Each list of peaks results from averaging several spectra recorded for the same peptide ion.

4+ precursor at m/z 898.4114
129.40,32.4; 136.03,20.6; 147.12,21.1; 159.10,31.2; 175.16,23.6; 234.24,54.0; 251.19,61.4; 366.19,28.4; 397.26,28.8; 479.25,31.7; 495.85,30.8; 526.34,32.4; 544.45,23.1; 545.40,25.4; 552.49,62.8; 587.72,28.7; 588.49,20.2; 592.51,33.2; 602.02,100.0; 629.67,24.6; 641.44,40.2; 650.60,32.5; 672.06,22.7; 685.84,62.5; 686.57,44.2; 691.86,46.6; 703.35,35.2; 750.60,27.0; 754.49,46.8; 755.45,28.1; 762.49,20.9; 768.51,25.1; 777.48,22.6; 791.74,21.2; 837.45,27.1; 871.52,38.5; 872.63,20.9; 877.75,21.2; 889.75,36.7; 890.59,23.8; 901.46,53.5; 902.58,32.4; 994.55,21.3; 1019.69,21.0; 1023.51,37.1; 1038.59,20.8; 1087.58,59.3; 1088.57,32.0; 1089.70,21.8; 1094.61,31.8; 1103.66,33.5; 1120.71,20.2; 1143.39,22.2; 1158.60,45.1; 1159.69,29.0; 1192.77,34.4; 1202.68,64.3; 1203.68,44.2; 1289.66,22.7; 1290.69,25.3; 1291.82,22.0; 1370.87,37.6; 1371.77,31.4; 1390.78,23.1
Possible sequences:
1) IHDLIGTHTDVPAPDM(ox)GTNAQTMAWM(ox)LDEYSK (0.75)
2) IHDLIGTHTDVPAPDMGTNAQTM(ox)AWM(ox)LDEYSK (0.25)
The fragments leave the site open.
Peaks accounted for, taking the likeliest candidate: 136.03 immonium Y | 147.12 y(1) | 159.10 immonium W | 234.24 y(2) | 251.19 b(2) | 366.19 b(3) | 397.26 y(3) | 479.25 b(4) | 526.34 y(4) | 544.45 y(8)++ | 552.49 b(10)++ | 592.51 b(5) | 602.02 b(11)++ | 641.44 y(5) | 650.60 b(12)++ | 691.86 b(20)+++ | 750.60 b(7) | 754.49 y(6) | 755.45 y(6) iso1 | 768.51 b(22)+++ | 901.46 y(7) | 902.58 y(7) iso1 | 1038.59 y(28)+++ | 1087.58 y(8) | 1088.57 y(8) iso1 | 1103.66 b(10) | 1158.60 y(9) | 1159.69 y(9) iso1 | 1202.68 b(11) | 1203.68 b(11) iso1 | 1289.66 y(10) | 1370.87 b(13) | 1371.77 b(13) iso1 | 1390.78 y(11)

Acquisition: Organism(s): Zea mays. Acquired with HCD fragmentation. MS2 resolution: low (0.5 m/z tolerance).